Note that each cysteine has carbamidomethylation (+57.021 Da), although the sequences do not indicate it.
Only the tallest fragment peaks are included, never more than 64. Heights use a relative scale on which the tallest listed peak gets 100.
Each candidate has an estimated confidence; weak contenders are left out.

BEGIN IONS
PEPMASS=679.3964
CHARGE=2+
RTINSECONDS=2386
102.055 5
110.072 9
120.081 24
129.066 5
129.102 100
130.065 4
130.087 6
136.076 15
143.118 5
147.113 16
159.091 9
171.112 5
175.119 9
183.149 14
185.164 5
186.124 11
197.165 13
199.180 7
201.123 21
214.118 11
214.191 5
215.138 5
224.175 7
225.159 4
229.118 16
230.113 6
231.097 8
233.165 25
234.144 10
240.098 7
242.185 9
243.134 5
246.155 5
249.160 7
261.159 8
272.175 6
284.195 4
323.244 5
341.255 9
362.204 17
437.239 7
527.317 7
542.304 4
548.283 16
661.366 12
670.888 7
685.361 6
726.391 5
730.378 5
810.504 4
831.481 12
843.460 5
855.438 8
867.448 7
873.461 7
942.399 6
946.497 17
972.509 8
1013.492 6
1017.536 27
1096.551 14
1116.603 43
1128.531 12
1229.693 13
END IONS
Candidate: KIVADGLLWGASK
Est. probability: 0.99
Modifications: none; Elemental formula: C63H104N16O17; Precursor mass error: +1.3 ppm; Bonds covered: 10 of 12; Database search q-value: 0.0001; Protein: Elongation factor 1-delta (PSYICH_LOCUS4409, A0A9P0CMZ4); Protein's organism: Psylliodes chrysocephalus; Neutral mass: 1356.778 Da
Peak labels: 147.11 -> y1 | 234.14 -> y2 | 362.20 -> y4 | 548.28 -> y5 | 661.37 -> y6 | 831.48 -> y8 | 946.50 -> y9 | 1017.54 -> y10 | 1116.60 -> y11 | 1229.69 -> y12 | 242.19 -> b2 | 341.26 -> b3 | 527.32 -> b5 | 810.50 -> b8 | 129.10 -> y1-18 | 130.09 -> y1-17 | 224.18 -> b2-18 | 225.16 -> b2-17 | 323.24 -> b3-18 | 214.19 -> a2 | 670.89 -> precursor-17^2+ | 284.20 -> IVA internal | 159.09 -> imm. W

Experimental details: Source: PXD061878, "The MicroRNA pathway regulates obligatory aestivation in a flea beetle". The sample under study is from Psylliodes chrysocephalus. The sample: material: whole body, adult females (pool of 4). Cleaved with trypsin. MS2 spectra: HCD, acquired on Q Exactive.